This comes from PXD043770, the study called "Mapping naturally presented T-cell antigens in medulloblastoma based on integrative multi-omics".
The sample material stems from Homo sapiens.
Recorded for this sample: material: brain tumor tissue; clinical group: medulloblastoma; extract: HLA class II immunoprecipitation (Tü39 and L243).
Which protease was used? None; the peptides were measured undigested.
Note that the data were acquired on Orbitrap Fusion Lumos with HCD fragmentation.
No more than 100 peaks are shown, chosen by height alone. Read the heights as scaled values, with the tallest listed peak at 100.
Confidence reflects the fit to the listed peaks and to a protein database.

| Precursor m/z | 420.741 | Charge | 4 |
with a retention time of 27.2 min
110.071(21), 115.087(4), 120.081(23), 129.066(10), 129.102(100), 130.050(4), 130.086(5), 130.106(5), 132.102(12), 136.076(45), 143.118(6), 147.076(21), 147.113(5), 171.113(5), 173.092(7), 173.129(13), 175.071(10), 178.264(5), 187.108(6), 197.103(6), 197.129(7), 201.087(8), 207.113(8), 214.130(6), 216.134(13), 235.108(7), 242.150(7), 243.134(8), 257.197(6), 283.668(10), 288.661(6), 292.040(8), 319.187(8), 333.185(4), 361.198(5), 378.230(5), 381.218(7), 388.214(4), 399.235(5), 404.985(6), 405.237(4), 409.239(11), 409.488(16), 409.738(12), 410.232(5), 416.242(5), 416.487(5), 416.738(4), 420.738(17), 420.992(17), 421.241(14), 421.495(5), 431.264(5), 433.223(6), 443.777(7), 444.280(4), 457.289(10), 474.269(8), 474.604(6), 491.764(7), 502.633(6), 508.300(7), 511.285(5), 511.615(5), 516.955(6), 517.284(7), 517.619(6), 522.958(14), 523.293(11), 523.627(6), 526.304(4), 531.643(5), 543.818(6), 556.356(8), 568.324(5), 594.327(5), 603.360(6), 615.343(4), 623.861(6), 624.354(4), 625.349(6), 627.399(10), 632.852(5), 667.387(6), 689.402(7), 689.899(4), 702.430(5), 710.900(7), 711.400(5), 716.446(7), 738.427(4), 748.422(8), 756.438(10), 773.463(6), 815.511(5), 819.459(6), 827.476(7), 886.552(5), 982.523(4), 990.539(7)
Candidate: SSKKYAEAVTRAKQI
ID confidence: confident
Mods: none
Calculated monoisotopic mass: 1678.9366 Da
Explained intensity: 31%
Precursor neutral mass: 1678.935 Da
Order taken from the database: T10-K13
Assigned peaks:
132.102 y1
136.076 Y immonium
147.076 a2
175.071 b2
216.134 b4++
242.150 y2-H2O
243.134 y2-NH3
288.661 b5-H2O++
333.185 b6++
416.242 p-H2O++++
416.487 p-NH3++++
416.738 p-NH3++++ M+1
431.264 b4
433.223 b8++
443.777 y8++
444.280 y8++ M+1
457.289 int. TRAK
474.269 b13+++
474.604 b13+++ M+1
502.633 y13+++
508.300 y9++
516.955 b14+++
531.643 y14+++
543.818 y10++
594.327 b5
625.349 y11++
689.402 y12++
689.899 y12++ M+1
710.900 b13++
711.400 b13++ M+1
716.446 y6
815.511 y7
886.552 y8